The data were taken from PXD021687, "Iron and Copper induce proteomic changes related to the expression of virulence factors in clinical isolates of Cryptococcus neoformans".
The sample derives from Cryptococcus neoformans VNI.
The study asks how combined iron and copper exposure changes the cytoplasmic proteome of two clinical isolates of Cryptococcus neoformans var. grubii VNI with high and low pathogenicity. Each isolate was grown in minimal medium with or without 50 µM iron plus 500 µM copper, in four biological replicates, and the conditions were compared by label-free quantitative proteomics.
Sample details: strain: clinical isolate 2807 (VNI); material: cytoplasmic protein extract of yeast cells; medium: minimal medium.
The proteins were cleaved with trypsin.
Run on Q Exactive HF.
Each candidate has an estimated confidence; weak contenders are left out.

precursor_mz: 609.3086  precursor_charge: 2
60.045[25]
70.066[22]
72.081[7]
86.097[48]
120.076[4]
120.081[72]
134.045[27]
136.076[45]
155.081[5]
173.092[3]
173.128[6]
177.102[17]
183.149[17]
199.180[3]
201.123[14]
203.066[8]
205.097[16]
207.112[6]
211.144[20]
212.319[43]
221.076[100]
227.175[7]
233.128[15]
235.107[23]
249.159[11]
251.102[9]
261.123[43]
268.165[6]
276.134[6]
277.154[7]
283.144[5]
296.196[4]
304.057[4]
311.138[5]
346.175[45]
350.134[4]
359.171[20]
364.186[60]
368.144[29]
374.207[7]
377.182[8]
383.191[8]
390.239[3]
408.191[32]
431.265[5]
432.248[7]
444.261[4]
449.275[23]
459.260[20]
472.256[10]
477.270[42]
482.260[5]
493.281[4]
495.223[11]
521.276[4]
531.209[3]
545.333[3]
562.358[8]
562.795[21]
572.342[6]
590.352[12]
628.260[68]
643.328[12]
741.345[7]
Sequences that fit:
1. LSYILPYFSD [almost certain]
Monoisotopic mass: 1216.6016 Da | Error: +0.9 ppm | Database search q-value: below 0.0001 | Protein match: S-methyl-5'-thioadenosine phosphorylase (CNAG_00165, J9VDD8) | Taxon: Cryptococcus neoformans
Fragment ions:
| m/z | ion |
|---|---|
| 60.05 | imm(S) |
| 70.07 | imm(P) |
| 86.10 | imm(L/I) |
| 120.08 | imm(F) |
| 134.05 | y1 |
| 136.08 | imm(Y) |
| 173.13 | a2 |
| 183.15 | int(LP-CO) |
| 199.18 | int(IL-CO) |
| 201.12 | b2 |
| 203.07 | y2-H2O |
| 207.11 | int(FS-CO) |
| 211.14 | int(LP) |
| 221.08 | y2 |
| 227.18 | int(IL) |
| 233.13 | int(PY-CO) |
| 235.11 | int(FS) |
| 249.16 | int(YI-CO) |
| 251.10 | int(SY) |
| 261.12 | int(PY) |
| 277.15 | int(YI) |
| 283.14 | int(YF-CO) |
| 311.14 | int(YF) |
| 346.18 | b3-H2O |
| 350.13 | y3-H2O |
| 364.19 | b3 |
| 368.14 | y3 |
| 374.21 | int(LPY) |
| 390.24 | int(YIL) |
| 408.19 | int(PYF) |
| 449.28 | a4 |
| 459.26 | b4-H2O |
| 477.27 | b4 |
| 495.22 | int(PYFS) |
| 521.28 | int(LPYF) |
| 531.21 | y4 |
| 562.36 | a5 |
| 572.34 | b5-H2O |
| 590.35 | b5 |
| 628.26 | y5 |
| 741.35 | y6 |